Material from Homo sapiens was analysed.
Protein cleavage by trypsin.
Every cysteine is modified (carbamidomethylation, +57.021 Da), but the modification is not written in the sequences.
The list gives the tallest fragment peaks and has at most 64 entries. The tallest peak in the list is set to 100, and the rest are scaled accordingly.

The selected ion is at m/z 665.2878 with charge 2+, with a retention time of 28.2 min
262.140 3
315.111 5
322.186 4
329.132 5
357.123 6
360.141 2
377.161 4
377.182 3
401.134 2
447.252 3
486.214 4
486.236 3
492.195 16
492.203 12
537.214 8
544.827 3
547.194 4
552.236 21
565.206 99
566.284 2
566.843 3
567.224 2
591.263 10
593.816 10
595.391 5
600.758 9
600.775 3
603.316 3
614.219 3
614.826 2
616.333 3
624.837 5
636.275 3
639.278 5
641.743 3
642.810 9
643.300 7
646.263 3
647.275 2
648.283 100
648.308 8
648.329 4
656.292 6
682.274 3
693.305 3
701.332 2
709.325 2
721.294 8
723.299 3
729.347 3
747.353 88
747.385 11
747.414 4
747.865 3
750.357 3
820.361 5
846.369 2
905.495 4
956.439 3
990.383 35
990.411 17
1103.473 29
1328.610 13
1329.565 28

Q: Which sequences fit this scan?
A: {"EPLY[Phospho]VGVDDDK": "99%"}

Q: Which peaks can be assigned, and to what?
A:
y2: 262.14
LY[Phospho] internal: 357.12
y3-NH3: 360.14
y3: 377.16
y4: 492.20
y9++: 552.24
b4-H2O: 565.21
y5: 591.26
y10++: 600.76
y6: 648.28
b6-H2O: 721.29
y7-H2O: 729.35
y7: 747.35
b7-H2O: 820.36
y8: 990.38
y9: 1103.47
prec: 1329.57